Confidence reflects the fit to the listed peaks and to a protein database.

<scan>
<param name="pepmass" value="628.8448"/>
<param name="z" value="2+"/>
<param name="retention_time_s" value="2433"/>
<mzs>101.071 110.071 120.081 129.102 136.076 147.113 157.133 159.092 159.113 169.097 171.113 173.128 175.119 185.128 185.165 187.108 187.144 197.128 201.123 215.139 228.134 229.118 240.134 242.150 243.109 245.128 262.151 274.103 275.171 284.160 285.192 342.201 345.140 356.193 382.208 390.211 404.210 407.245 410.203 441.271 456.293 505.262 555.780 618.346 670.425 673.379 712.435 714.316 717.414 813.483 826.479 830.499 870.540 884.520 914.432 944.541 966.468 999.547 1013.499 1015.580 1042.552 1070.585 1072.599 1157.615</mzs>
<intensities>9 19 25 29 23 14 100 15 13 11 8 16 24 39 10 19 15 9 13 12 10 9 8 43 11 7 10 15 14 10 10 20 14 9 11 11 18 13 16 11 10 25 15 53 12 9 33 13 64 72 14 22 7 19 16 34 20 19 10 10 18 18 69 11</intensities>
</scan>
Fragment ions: a2 159.113, b2-H2O 169.097, y1 175.119, b2 187.108, b3-H2O 240.134, y2 262.151, y7(2+) 407.245, y4-H2O 456.293, y7 813.483, y8 884.520, y9 999.547, y10 1070.585, y11 1157.615
Rank 1: VSADAPLELVSR
Assignment confidence: firm, 99%
Theoretical neutral mass: 1255.6772 Da | Intensity explained: 19% | Bonds covered: 7 of 11 | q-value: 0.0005

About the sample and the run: The digesting enzyme was trypsin. Acquired on Orbitrap Exploris 480 with HCD.